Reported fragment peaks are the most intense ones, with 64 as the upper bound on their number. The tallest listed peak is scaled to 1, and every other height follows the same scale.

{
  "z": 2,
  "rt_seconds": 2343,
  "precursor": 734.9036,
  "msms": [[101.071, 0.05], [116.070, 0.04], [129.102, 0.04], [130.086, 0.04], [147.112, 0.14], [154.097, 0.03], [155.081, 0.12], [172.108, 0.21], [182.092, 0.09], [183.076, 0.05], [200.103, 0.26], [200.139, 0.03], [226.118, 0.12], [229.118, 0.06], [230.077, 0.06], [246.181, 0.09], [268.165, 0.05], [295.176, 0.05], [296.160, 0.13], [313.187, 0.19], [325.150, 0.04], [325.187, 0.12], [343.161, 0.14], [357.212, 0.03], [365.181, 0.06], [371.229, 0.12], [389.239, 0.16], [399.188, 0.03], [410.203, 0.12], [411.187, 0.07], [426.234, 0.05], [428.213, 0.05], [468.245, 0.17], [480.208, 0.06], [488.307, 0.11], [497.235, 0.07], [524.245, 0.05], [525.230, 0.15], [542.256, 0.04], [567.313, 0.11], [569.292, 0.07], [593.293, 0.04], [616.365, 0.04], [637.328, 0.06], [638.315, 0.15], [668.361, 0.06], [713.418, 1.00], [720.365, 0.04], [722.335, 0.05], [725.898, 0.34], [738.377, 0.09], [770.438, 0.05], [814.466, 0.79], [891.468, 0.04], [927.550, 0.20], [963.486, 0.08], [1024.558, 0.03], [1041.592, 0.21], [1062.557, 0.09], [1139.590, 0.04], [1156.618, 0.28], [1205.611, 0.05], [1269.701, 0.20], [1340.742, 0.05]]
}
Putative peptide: QALDNITPQVE[Methyl]VK
Probability: 90%
Close rivals: none found
Modifications: methylation on E11
Elemental formula: C64H109N17O22
Precursor error: -0.4 ppm
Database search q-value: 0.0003
Observed mass: 1467.793 Da
Residues the ladder does not order: none
Interpreted peaks: y(1) 147.112, y(2) 246.181, y(3) 389.239, y(4) 488.307, y(5) 616.365, y(6) 713.418, y(6)²⁺ 357.212, y(7) 814.466, y(8) 927.550, y(9) 1041.592, y(10) 1156.618, y(11) 1269.701, y(12) 1340.742, b(2) 200.103, b(3) 313.187, b(4) 428.213, b(5) 542.256, y(1)-H2O 129.102, y(1)-NH3 130.086, y(3)-H2O 371.229, y(9)-NH3 1024.558, y(10)-NH3 1139.590, b(2)-H2O 182.092, b(2)-NH3 183.076, b(3)-H2O 295.176, b(3)-NH3 296.160, b(4)-H2O 410.203, b(4)-NH3 411.187, b(5)-H2O 524.245, b(5)-NH3 525.230, b(6)-H2O 637.328, b(6)-NH3 638.315, b(7)-H2O 738.377, b(9)-H2O 963.486, b(10)-H2O 1062.557, b(11)-H2O 1205.611, a(1) 101.071, a(2) 172.108, precursor-H2O²⁺ 725.898, int. PQ 226.118, int. LD 229.118, int. DN 230.077, int. PQV 325.187, int. LDN 343.161, int. NITP 426.234, int. PQVE[Methyl] 468.245, int. PQVE[Methyl]V 567.313

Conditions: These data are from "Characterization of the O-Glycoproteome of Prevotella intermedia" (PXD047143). Organism: Prevotella intermedia ATCC 25611 = DSM 20706. Experimental condition: strain: ATCC 25611. Digested with trypsin. Instrument | Orbitrap Fusion Lumos.